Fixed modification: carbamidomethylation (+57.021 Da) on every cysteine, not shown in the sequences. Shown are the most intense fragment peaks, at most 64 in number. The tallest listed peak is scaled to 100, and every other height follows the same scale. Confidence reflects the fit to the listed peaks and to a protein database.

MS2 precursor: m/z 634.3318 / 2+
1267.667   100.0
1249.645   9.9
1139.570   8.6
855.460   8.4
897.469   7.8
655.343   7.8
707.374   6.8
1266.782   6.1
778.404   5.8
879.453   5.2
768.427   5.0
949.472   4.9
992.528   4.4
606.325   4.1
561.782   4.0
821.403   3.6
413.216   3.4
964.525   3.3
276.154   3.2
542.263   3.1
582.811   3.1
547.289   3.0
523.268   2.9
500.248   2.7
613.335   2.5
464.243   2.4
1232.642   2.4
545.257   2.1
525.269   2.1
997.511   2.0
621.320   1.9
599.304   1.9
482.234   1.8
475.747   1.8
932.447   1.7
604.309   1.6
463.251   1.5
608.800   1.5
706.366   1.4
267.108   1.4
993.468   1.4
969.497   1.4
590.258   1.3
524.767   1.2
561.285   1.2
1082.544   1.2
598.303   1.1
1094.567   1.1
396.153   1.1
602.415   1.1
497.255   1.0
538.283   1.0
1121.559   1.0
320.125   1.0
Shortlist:
- KGNAEILEHEK: good
Modifications: none; Molecular formula: C54H90N16O19; Calculated mass: 1266.6568 Da; Precursor error: -6.1 ppm; Intensity explained: 67%; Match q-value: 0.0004; Neutral mass: 1266.649 Da; Residues the ladder does not order: N3-A4
Ion assignments: 276.154 -> y2, 413.216 -> y3, 542.263 -> y4, 655.343 -> y5, 768.427 -> y6, 897.469 -> y7, 1082.544 -> y9, 1139.570 -> y10, 500.248 -> b5, 613.335 -> b6, 855.460 -> b8, 992.528 -> b9, 1121.559 -> b10, 561.285 -> b10²⁺, 879.453 -> y7-H2O, 475.747 -> y8-H2O²⁺, 561.782 -> y10-NH3²⁺, 482.234 -> b5-H2O, 964.525 -> a9, 1267.667 -> precursor, 396.153 -> int EHE

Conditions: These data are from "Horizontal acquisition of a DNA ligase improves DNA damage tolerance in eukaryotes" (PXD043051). organism=Adineta vaga. Sample conditions: material: whole animal soluble protein extract. Cleaved with trypsin. Acquisition was done on timsTOF Pro.